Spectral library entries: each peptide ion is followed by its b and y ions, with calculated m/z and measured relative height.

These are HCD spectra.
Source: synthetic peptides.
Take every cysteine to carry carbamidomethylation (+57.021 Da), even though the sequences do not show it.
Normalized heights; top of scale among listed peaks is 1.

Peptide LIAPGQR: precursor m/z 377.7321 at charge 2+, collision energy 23
175.119 = 0.10 y(1)
227.175 = 0.45 b(2)
229.130 = 0.10 y(4)^2+
264.648 = 0.19 y(5)^2+
298.213 = 0.12 b(3)
303.178 = 0.02 y(2)
360.199 = 0.03 y(3)
457.252 = 0.58 y(4)
528.289 = 1.00 y(5)
641.373 = 0.07 y(6)

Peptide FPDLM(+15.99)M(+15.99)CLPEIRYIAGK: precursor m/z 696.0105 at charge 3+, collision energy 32
147.113 = 0.35 y(1)
204.134 = 0.34 y(2)
245.128 = 0.17 b(2)
275.171 = 0.21 y(3)
360.155 = 0.25 b(3)
388.255 = 0.03 y(4)
410.756 = 0.32 y(7)^2+
523.803 = 0.41 y(9)^2+
551.319 = 0.07 y(5)
580.345 = 0.08 y(10)^2+
620.275 = 0.12 b(5)
660.361 = 0.14 y(11)^2+
707.420 = 0.09 y(6)
733.878 = 0.18 y(12)^2+
767.310 = 0.07 b(6)
768.356 = 0.04 b(12)^2+
807.396 = 0.19 y(13)^2+
820.504 = 0.15 y(7)
849.888 = 0.04 b(13)^2+
863.938 = 0.11 y(14)^2+
921.452 = 0.26 y(15)^2+
927.341 = 0.12 b(7)
941.949 = 0.05 b(15)^2+
949.547 = 0.07 y(8)
969.978 = 0.14 y(16)^2+
970.459 = 0.17 b(16)^2+
1040.425 = 0.05 b(8)
1046.599 = 1.00 y(9)
1159.683 = 0.07 y(10)
1319.714 = 0.07 y(11)
1466.749 = 0.02 y(12)

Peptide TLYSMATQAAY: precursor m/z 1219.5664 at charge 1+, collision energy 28
182.081 = 0.10 y(1)
215.139 = 0.24 b(2)
253.118 = 0.04 y(2)
324.155 = 0.05 y(3)
378.202 = 0.21 b(3)
452.214 = 0.11 y(4)
465.234 = 0.27 b(4)
553.262 = 0.16 y(5)
596.275 = 0.23 b(5)
624.299 = 0.06 y(6)
667.312 = 0.59 b(6)
768.360 = 0.47 b(7)
842.371 = 0.07 y(8)
896.418 = 0.37 b(8)
967.455 = 1.00 b(9)
1038.492 = 0.27 b(10)

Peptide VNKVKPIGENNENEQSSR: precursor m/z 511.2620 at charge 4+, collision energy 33
175.119 = 0.32 y(1)
214.119 = 0.07 b(2)
262.151 = 0.25 y(2)
342.214 = 0.15 b(3)
349.183 = 1.00 y(3)
441.282 = 0.19 b(4)
477.242 = 0.83 y(4)
483.293 = 0.09 b(9)^2+
540.314 = 0.35 b(10)^2+
597.336 = 0.52 b(11)^2+
606.284 = 0.50 y(5)
661.857 = 0.27 b(12)^2+
718.878 = 0.09 b(13)^2+
720.327 = 0.50 y(6)
779.514 = 0.08 b(7)
783.400 = 0.08 b(14)^2+

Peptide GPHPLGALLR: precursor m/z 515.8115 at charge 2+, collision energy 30
155.081 = 0.03 b(2)
175.119 = 0.04 y(1)
288.203 = 0.01 y(2)
292.140 = 0.37 b(3)
370.245 = 0.09 y(7)^2+
389.193 = 0.01 b(4)
401.287 = 0.01 y(3)
438.774 = 0.37 y(8)^2+
472.324 = 0.01 y(4)
487.301 = 0.01 y(9)^2+
502.277 = 0.01 b(5)
529.346 = 0.08 y(5)
630.336 = 0.01 b(7)
642.430 = 0.07 y(6)
739.482 = 1.00 y(7)
743.420 = 0.01 b(8)
856.504 = 0.02 b(9)
876.541 = 0.09 y(8)

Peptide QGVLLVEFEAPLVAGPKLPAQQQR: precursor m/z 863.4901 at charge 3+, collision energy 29
175.119 = 0.05 y(1)
186.087 = 0.25 b(2)
285.156 = 1.00 b(3)
303.178 = 0.02 y(2)
364.196 = 0.01 y(6)^2+
398.240 = 0.33 b(4)
431.236 = 0.02 y(3)
511.324 = 0.19 b(5)
533.312 = 0.03 y(9)^2+
559.295 = 0.02 y(4)
561.823 = 0.03 y(10)^2+
597.341 = 0.07 y(11)^2+
610.392 = 0.08 b(6)
630.332 = 0.01 y(5)
646.875 = 0.06 y(12)^2+
727.385 = 0.34 y(6)
739.435 = 0.03 b(7)
751.944 = 0.56 y(14)^2+
787.462 = 0.36 y(15)^2+
840.469 = 0.08 y(7)
851.984 = 0.29 y(16)^2+
886.503 = 0.02 b(8)
925.518 = 0.49 y(17)^2+
968.564 = 0.01 y(8)
990.039 = 0.94 y(18)^2+
1015.546 = 0.01 b(9)
1039.573 = 0.82 y(19)^2+
1065.616 = 0.12 y(9)
1086.583 = 0.01 b(10)
1096.115 = 0.36 y(20)^2+
1122.638 = 0.22 y(10)
1143.646 = 0.01 b(22)^2+
1152.657 = 0.24 y(21)^2+
1193.675 = 0.21 y(11)
1202.192 = 0.02 y(22)^2+
1230.702 = 0.01 y(23)^2+
1292.743 = 0.05 y(12)
1405.827 = 0.01 y(13)
1502.880 = 0.14 y(14)
1573.917 = 0.02 y(15)
1702.960 = 0.01 y(16)
1850.028 = 0.01 y(17)